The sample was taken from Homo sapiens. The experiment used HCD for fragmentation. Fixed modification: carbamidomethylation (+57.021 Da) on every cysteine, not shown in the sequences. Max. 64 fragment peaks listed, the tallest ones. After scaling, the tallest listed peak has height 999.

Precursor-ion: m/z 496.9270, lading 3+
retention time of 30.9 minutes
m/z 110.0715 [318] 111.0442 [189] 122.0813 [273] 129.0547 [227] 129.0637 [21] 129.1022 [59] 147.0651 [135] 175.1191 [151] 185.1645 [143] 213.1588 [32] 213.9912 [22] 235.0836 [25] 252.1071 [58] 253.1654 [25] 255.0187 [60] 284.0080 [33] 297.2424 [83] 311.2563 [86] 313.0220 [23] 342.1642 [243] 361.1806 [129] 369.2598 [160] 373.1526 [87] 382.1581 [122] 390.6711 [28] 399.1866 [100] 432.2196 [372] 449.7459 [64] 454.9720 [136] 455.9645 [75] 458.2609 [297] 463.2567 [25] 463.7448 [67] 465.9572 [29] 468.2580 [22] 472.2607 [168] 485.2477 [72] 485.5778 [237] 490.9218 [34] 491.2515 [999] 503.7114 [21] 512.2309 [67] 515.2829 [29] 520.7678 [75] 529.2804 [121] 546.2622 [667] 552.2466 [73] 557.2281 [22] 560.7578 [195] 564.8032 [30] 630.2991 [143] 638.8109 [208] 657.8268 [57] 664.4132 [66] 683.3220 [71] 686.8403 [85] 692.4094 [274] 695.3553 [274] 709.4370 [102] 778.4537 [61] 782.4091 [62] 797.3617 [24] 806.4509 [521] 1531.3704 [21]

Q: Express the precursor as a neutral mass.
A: Evaluating 3 × (m/z − 1.00728) gives 1487.759 Da.

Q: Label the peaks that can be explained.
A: prec-NH3+++ = 491.2515, y5 = 546.2622, b7 = 806.4509, y4 = 432.2196, Imm-H = 110.0715, b6 = 692.4094, y12++ = 695.3553, y6++ = 342.1642, y11++ = 638.8109, y10++ = 560.7578, b8++ = 472.2607, b3 = 369.2598, y1 = 175.1191, y11-NH3++ = 630.2991, a2 = 185.1645, y3 = 361.1806, b9++ = 529.2804, y7++ = 399.1866, y12-NH3++ = 686.8403, b9-NH3++ = 520.7678, y10-NH3++ = 552.2466, y6 = 683.3220, b8-NH3++ = 463.7448, y9++ = 512.2309, a6 = 664.4132, a7 = 778.4537, internal NH = 252.1071, b12++ = 657.8268, prec-H2O+++ = 490.9218, b2 = 213.1588, b10++ = 564.8032, y7-NH3++ = 390.6711, b8-H2O++ = 463.2567, y7 = 797.3617

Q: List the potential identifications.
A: {"VLRPPENHNAGER": "firm, 99%"}

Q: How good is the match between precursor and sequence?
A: Calculated m/z: 496.9271; error: -0.1 ppm.